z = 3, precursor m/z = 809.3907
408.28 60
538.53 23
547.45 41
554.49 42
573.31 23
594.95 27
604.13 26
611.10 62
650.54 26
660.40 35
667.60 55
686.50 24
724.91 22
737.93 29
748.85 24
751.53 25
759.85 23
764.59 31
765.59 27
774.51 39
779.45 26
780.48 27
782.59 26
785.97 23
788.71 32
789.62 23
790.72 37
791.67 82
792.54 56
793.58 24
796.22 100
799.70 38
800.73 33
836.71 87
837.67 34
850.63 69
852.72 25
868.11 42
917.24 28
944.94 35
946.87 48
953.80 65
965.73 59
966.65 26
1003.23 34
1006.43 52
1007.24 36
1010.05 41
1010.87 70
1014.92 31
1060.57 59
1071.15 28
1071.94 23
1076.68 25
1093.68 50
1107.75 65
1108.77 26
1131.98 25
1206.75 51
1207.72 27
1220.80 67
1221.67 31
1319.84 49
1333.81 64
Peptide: VSVLC[+71.0371]QENYLIQEGEEITC[+57.0215]K (70%)
Annotation: 796.22 is b13 2+ | 836.71 is y7 | 1220.80 is b10 | 1107.75 is b9 | 953.80 is b16 2+ | 1333.81 is b11 | 611.10 is b10 2+ | 408.28 is y3 | 1060.57 is b18 2+ | 965.73 is y8 | 667.60 is b11 2+ | 1206.75 is y10 | 1093.68 is y9 | 1319.84 is y11 | 1010.05 is b17 2+ | 547.45 is y9 2+ | 660.40 is y11 2+ | 837.67 is y7 isotope | 1221.67 is b10 isotope | 1014.92 is y16 2+ | 1071.15 is y17 2+ | 1207.72 is y10 isotope | 594.95 is y10-H2O 2+ | 1108.77 is b9 isotope | 966.65 is y8 isotope | 650.54 is y5 | 779.45 is y6 | 604.13 is y10 2+ | 1076.68 is y9-NH3 | 1131.98 is b19-H2O 2+

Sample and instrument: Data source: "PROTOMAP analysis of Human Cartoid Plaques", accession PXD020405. The sample under study is from Homo sapiens. Experimental condition: material: carotid atherosclerotic plaque tissue; clinical group: carotid atherosclerosis; method: SDS-PAGE in-gel tryptic digest, label-free LC-MS/MS; fraction: gel band 3. Protease: trypsin. Peptide fragmentation: CID. Expect fragment mass errors of up to 0.5 m/z.